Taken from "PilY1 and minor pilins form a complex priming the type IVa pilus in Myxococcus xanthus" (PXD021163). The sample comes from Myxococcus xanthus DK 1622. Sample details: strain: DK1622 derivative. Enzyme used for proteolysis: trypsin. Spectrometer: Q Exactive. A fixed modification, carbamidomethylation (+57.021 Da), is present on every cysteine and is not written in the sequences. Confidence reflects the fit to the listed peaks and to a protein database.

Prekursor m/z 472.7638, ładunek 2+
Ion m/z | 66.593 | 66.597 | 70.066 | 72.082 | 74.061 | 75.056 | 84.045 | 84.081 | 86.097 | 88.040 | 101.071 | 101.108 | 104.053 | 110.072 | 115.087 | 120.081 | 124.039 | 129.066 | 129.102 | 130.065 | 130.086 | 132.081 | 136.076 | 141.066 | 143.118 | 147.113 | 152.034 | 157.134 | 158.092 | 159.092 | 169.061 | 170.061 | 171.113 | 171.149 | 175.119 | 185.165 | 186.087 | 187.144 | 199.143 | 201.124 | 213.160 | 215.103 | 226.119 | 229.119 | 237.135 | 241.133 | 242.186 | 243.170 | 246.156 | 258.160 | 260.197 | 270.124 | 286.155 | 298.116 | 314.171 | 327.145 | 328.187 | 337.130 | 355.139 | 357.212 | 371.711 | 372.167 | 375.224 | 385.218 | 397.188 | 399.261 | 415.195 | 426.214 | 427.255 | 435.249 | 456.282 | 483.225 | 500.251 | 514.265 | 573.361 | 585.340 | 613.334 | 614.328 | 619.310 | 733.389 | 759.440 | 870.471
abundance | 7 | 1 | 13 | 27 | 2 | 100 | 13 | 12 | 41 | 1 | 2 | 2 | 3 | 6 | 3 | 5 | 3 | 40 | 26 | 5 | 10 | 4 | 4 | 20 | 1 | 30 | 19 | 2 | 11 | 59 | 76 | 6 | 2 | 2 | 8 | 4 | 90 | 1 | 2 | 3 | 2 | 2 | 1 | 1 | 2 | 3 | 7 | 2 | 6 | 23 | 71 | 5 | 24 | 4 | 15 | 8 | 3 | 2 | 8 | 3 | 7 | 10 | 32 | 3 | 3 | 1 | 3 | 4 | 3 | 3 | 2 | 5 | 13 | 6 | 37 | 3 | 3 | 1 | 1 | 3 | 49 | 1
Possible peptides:
* GQWVVDLK: almost certain, 99%
Modifications: none; Molecular formula: C44H69N11O12; Intensity explained: 69%; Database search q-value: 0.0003; Protein match: Uncharacterized protein (MXAN_3953, Q1D5E0); Protein positions: 562-569; Order taken from the database: G1-Q2
Matched peaks: 72.08 imm(V) | 84.05 imm(Q-17) | 84.08 imm(K-17) | 86.10 imm(L/I) | 88.04 imm(D) | 101.07 imm(Q) | 101.11 imm(K) | 129.10 y1-18 | 130.09 y1-17 | 147.11 y1 | 158.09 a2 | 159.09 imm(W) | 169.06 b2-17 | 171.15 VV-28 internal | 186.09 b2 | 199.14 VV internal | 201.12 DL-28 internal | 215.10 VD internal | 229.12 DL internal | 242.19 y2-18 | 243.17 y2-17 | 258.16 WV-28 internal | 260.20 y2 | 286.16 WV internal | 314.17 VVD internal | 328.19 VDL internal | 355.14 b3-17 | 357.21 y3-18 | 371.71 y6-17^2 | 372.17 b3 | 375.22 y3 | 427.26 VVDL internal | 435.25 y7-18^2 | 456.28 y4-18 | 500.25 WVVD internal | 573.36 y5 | 759.44 y6 | 870.47 y7-17